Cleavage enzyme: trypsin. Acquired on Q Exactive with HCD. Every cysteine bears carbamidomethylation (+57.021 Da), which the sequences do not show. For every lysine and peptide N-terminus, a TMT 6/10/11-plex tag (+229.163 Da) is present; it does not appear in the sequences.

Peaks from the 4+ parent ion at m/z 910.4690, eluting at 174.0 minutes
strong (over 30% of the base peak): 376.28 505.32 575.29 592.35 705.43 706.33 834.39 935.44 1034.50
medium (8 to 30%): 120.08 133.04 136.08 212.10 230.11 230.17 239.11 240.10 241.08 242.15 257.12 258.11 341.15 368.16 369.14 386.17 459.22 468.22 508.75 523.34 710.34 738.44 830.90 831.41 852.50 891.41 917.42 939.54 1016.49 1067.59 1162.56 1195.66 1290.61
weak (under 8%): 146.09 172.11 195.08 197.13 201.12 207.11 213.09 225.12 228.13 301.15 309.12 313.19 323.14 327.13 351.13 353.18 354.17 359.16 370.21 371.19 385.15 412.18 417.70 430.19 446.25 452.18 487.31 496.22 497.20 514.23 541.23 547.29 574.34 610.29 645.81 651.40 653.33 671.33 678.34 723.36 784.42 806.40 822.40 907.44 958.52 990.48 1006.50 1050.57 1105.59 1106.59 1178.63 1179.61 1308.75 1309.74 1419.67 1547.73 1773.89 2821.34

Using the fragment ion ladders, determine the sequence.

Precursor m/z = 910.4690, charge = 4+, neutral mass = 3637.847 Da.

Starting from water plus a proton (19.018), the y series reads from the C-terminus:
y1 376.28: +357.26 = K(+229.16)
y2 505.32: +129.04 = E
y3 592.35: +87.03 = S
y4 705.43: +113.08 = L/I
y5 852.50: +147.07 = F
y6 939.54: +87.04 = S
y7 1067.59: +128.05 = Q
y8 1195.66: +128.07 = Q
y9 1308.75: +113.09 = L/I
From the last y ion up to MH+: 2330.10 = a stretch that the mass alone does not identify

b ladder, starting at 1.007 for a proton, read from the N-terminus:
b2 446.25: +445.24 = tentatively D + T, or E + S, after taking off the terminal +229.16, order unknown
b3 575.29: +129.04 = E
b4 706.33: +131.04 = M
b5 834.39: +128.06 = Q
b6 935.44: +101.05 = T
b7 1034.50: +99.06 = V
b8 1162.56: +128.06 = Q
b9 1290.61: +128.05 = Q
b10 1419.67: +129.06 = E
b11 1547.73: +128.06 = Q
b13 1773.89: +226.16 = maybe L/I + L/I

b 1773.89 plus y 1308.75 differs from the neutral mass plus two protons by 557.22 = a stretch that the mass alone does not identify

These steps get as far as (445.24 Da)EMQTVQQEQ(226.16 Da)(557.22 Da)LQQSFLSEK, leaving the gaps open. L stands for leucine or isoleucine, which have the same mass.

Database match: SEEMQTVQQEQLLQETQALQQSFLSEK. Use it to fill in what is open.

445.24 = [TMT6plex]-SE (calculated 445.238)
226.16 = LL (calculated 226.168)
557.22 = QETQA (calculated 557.245)
The whole peptide comes to 3637.855 Da, against 3637.847 measured.

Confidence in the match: 99%
Fragment annotation: 592.35 is y3 | 376.28 is y1 | 1034.50 is b7 | 705.43 is y4 | 935.44 is b6 | 834.39 is b5 | 505.32 is y2 | 575.29 is b3 | 706.33 is b4 | 1162.56 is b8 | 917.42 is b6-H2O | 240.10 is internal QE-H2O | 230.17 is tag ion | 852.50 is y5 | 939.54 is y6 | 1016.49 is b7-H2O | 258.11 is internal QE | 242.15 is internal QL | 257.12 is internal QQ | 386.17 is internal QQE | 1067.59 is y7 | 341.15 is internal QET-H2O | 120.08 is F immonium | 212.10 is internal QT-H2O | 368.16 is internal QQE-H2O | 1195.66 is y8 | 230.11 is internal QT | 1290.61 is b9 | 806.40 is a5 | 514.23 is internal QQEQ | 1419.67 is b10 | 446.25 is b2 | 301.15 is internal TQA | 1050.57 is y7-NH3 | 1547.73 is b11 | 371.19 is internal EQL | 353.18 is internal EQL-H2O | 1178.63 is y8-NH3 | 1309.74 is y9 M+1 | 1308.75 is y9 | 907.44 is a6 | 1773.89 is b13 | 228.13 is internal VQ | 359.16 is internal QET | 678.34 is a4 | 201.12 is internal TV | 574.34 is y3-H2O | 1006.50 is a7 | 547.29 is a3 | 430.19 is internal ETQA | 370.21 is internal LQQ | 313.19 is internal QAL | 487.31 is y2-H2O